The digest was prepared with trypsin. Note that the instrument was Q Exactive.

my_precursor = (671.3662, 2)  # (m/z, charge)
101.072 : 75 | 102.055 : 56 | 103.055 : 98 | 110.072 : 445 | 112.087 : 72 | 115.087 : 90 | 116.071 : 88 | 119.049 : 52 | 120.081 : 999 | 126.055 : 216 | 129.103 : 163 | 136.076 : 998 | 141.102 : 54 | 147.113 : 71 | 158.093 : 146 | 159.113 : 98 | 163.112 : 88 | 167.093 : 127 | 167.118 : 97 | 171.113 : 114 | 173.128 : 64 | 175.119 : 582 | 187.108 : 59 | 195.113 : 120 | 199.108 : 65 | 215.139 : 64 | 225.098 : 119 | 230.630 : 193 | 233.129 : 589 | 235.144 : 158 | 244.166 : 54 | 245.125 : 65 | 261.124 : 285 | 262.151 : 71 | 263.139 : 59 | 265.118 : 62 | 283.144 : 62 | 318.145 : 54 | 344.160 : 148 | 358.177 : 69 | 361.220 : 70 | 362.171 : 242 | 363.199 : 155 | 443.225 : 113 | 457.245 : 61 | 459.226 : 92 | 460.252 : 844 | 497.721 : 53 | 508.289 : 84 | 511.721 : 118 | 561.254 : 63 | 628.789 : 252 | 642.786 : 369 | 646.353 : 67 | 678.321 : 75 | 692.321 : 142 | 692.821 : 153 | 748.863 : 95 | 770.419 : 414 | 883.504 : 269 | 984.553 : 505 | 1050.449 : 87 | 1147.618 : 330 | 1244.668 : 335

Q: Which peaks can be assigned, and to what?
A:
- y1 +R, 175.119
- y3 +SV, 361.220
- y4 +F, 508.289
- y6 +VY, 770.419
- y7 +I, 883.504
- y8 +T, 984.553
- y9 +Y, 1147.618
- y10 +P, 1244.668
- b2 +PP, 195.113
- b3 +Y, 358.177
- b4 +T, 459.226
- y1-NH3, 158.093
- a2, 167.118
- internal SV-CO, 159.113
- internal SV, 187.108
- internal TI, 215.139
- internal PY-CO, 233.129
- internal PY, 261.124
- internal YT, 265.118
- internal PYT-H2O, 344.160
- internal PYT, 362.171
- immonium R-NH3, 112.087
- immonium F, 120.081
- immonium Y, 136.076

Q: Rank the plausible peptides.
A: PPYTIVYFSVR, 0.99
Probable co-eluting peptide: YVSHFETEGPHVLLYFDSVPTSR, 4+, precursor 670.83. Ions: y2 262.151, b2 263.139, y3 363.199, y4 460.252, y6 646.353, b9 1050.449